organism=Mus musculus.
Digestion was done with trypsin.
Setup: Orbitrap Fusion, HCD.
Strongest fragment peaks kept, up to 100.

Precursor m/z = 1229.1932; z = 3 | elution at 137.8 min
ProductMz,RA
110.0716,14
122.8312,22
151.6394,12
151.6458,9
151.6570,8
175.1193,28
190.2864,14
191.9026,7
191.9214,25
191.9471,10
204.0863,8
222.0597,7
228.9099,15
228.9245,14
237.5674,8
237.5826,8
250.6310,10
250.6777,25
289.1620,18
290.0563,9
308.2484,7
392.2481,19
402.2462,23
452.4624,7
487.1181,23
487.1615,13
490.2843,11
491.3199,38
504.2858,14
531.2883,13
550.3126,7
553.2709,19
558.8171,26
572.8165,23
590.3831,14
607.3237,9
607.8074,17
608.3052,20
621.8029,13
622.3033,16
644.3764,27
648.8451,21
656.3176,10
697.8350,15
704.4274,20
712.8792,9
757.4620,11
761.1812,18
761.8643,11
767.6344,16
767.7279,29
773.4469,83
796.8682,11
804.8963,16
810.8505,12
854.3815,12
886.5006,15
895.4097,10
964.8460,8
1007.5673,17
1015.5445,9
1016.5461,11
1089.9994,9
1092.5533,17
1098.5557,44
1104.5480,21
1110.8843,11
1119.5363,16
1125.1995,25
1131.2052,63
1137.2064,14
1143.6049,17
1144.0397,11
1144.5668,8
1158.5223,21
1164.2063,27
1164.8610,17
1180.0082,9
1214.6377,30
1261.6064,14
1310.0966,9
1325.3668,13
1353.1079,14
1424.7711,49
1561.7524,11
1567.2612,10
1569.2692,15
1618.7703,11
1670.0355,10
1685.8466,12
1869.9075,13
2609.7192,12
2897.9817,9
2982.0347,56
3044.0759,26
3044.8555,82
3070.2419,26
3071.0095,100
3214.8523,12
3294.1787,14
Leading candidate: (tmtpro)-SVVNS(ph)PHHS(ph)T(ph)QS(ph)DTC(cam)PLAQEEILEINR (prob. 85%) or (tmtpro)-SVVNS(ph)PHHS(ph)T(ph)QSDT(ph)C(cam)PLAQEEILEINR (prob. 10%)
Molecular formula: C135[13C]7H234N40[15N]2O62P4S; Calculated mass: 3684.5295 Da; Precursor error: +7.7 ppm; Intensity explained: 31%; Bonds covered: 18 of 26; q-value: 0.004; Source protein: Voltage-gated potassium channel KCNC1 (Kcnc1, P15388); Residues: 474-500; Order taken from the database: S5-H7, S9-D13, T14-C15, P16-L17
Labelled peaks, taking the likeliest candidate:
| m/z | ion |
|---|---|
| 175.1193 | y1 |
| 289.1620 | y2 |
| 402.2462 | y3 |
| 531.2883 | y4 |
| 644.3764 | y5 |
| 757.4620 | y6 |
| 886.5006 | y7 |
| 1015.5445 | y8 |
| 1143.6049 | y9 |
| 1214.6377 | y10 |
| 1424.7711 | y12 |
| 1685.8466 | y14 |
| 392.2481 | b1 |
| 491.3199 | b2 |
| 590.3831 | b3 |
| 704.4274 | b4 |
| 553.2709 | b7^2 |
| 621.8029 | b8^2 |
| 1869.9075 | y16-H3PO4 |
| 1089.9994 | y18-H3PO4^2 |
| 773.4469 | b5-H3PO4 |
| 1007.5673 | b7-H3PO4 |
| 504.2858 | b7-H3PO4^2 |
| 572.8165 | b8-H3PO4^2 |
| 656.3176 | b9-H3PO4^2 |
| 810.8505 | b11-H3PO4^2 |
| 110.0716 | immonium H |
| 622.3033 | b8^2 isotope |